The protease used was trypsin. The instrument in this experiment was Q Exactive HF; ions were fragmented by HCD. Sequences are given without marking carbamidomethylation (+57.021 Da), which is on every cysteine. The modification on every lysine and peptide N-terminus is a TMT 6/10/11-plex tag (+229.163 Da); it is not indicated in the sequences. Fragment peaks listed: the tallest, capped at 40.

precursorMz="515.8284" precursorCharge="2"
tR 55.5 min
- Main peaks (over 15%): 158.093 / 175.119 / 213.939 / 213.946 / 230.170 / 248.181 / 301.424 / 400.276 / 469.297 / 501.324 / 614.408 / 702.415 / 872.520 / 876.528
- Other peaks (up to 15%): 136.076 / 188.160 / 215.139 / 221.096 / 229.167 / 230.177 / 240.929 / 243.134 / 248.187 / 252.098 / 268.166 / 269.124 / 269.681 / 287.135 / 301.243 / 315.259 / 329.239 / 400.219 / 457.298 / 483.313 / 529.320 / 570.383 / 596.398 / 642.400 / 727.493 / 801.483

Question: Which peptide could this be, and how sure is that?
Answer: VATLLER
Probability: 98%

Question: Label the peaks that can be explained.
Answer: 158.093 y1-NH3; 175.119 y1; 215.139 internal TL; 230.170 whole tag; 243.134 internal LE; 287.135 y2-NH3; 301.243 a1; 329.239 b1; 400.219 y3-NH3; 400.276 b2; 483.313 b3-H2O; 501.324 b3; 596.398 b4-H2O; 614.408 b4; 702.415 y6; 727.493 b5